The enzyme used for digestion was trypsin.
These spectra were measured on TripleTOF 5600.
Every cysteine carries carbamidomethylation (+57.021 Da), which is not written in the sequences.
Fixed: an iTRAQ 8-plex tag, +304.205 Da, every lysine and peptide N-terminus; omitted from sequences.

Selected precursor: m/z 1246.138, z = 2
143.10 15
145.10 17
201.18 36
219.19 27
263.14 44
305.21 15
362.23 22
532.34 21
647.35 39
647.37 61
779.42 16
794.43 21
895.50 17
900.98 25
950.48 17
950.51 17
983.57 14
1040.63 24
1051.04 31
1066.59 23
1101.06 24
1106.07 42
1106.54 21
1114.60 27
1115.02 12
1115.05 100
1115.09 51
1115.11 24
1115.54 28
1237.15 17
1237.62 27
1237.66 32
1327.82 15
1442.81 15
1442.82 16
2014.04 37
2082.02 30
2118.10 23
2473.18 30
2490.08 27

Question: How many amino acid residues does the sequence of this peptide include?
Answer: Length: 17 residues.

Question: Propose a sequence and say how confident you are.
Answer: GGLDFTKDDENVNSQPF, high

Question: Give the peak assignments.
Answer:
mz,ion
263.14,y2
362.23,b1
532.34,b3
647.37,b4
794.43,b5
895.50,b6
1442.81,b8
779.42,b9(2+)
900.98,b11(2+)
950.51,b12(2+)
2014.04,b13
1051.04,b14(2+)
1115.05,b15(2+)
1106.07,b15-18(2+)
1106.54,b15-17(2+)
1237.15,precursor-18(2+)
1237.62,precursor-17(2+)
305.21,tag ion
1237.66,precursor-18(2+) M+1

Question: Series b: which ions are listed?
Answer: b1, b3, b4, b5, b6, b8, b9, b11, b12, b13, b14 and b15.

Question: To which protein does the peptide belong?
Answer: Ribulose bisphosphate carboxylase large chain (Ahy_A09g044407, A0A445BK17), residues 159 to 175; number of other genes with the same peptide: 4.

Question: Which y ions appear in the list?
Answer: y2.

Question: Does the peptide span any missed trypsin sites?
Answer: Yes, 1; the enzyme did not cut after K7.